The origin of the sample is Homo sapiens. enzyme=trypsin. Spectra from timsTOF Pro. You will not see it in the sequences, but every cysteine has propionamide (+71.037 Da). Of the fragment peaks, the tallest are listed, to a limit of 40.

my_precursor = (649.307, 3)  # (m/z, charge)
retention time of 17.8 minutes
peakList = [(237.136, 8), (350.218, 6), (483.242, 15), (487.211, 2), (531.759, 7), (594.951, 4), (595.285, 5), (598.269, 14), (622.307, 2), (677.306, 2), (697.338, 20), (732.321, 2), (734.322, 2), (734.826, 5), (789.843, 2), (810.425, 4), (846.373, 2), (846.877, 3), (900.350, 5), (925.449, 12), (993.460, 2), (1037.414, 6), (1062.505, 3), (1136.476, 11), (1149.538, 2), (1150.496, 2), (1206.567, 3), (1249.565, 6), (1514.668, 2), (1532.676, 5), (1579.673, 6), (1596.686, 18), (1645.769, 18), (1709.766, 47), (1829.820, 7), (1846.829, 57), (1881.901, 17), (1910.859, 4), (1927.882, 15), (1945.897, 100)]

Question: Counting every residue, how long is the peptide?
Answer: 17 amino acid residues.

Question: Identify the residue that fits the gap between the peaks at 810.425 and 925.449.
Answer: For a gap of 115.024, the match is aspartate (D), with residue mass 115.027.

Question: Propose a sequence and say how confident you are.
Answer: VHLENM(ox)GSHDIVDGNHR
ID confidence: secure

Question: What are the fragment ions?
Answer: 483.242 = y4 | 598.269 = y5 | 697.338 = y6 | 810.425 = y7 | 925.449 = y8 | 1062.505 = y9 | 531.759 = y9^2 | 1149.538 = y10 | 1206.567 = y11 | 677.306 = y12^2 | 734.322 = y13^2 | 1596.686 = y14 | 1709.766 = y15 | 1846.829 = y16 | 237.136 = b2 | 350.218 = b3 | 1136.476 = b10 | 1249.565 = b11 | 1532.676 = y14-64 | 1579.673 = y14-17 | 789.843 = y14-18^2 | 1645.769 = y15-64 | 846.373 = y15-18^2 | 846.877 = y15-17^2 | 1829.820 = y16-17 | 1945.897 = parent

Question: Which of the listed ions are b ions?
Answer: b2, b3, b10 and b11.

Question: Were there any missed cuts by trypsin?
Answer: None were missed.